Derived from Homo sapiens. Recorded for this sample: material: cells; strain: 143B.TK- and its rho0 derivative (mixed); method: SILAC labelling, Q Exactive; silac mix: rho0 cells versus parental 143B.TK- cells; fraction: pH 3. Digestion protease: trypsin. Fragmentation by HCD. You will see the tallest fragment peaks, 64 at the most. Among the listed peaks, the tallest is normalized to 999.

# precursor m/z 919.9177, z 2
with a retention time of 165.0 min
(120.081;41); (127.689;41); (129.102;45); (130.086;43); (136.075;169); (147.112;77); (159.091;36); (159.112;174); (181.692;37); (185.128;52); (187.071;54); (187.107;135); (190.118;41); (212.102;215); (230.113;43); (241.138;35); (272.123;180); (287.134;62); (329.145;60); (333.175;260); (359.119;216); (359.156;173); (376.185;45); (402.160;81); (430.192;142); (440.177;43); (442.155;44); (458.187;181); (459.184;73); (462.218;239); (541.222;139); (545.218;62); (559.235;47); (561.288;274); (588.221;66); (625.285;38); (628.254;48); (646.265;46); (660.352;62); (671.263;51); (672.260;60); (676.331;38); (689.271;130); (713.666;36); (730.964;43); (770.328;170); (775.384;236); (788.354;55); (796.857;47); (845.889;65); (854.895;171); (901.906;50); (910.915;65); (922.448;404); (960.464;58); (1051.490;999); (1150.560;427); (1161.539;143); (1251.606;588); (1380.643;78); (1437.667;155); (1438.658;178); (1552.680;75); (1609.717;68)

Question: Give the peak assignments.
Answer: {"y1": 147.112, "y3": 333.175, "y4": 462.218, "y5": 561.288, "y6": 660.352, "y7": 775.384, "y8": 922.448, "y9": 1051.490, "y10": 1150.560, "y11": 1251.606, "y12": 1380.643, "y13": 1437.667, "y15": 1609.717, "y16++": 854.895, "b2": 230.113, "b3": 287.134, "b4": 402.160, "b5": 459.184, "b6": 588.221, "b7": 689.271, "y1-H2O": 129.102, "y1-NH3": 130.086, "y16-H2O++": 845.889, "b2-H2O": 212.102, "b7-H2O": 671.263, "b8-H2O": 770.328, "precursor-H2O++": 910.915, "internal GE": 187.071, "internal VGD": 272.123, "internal VGDG": 329.145, "internal GDGE": 359.119, "internal VEF": 376.185, "immonium F": 120.081, "y13 13C": 1438.658}

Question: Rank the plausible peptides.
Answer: (+43.01)-SVGDGETVEFDVVEGEK, 0.99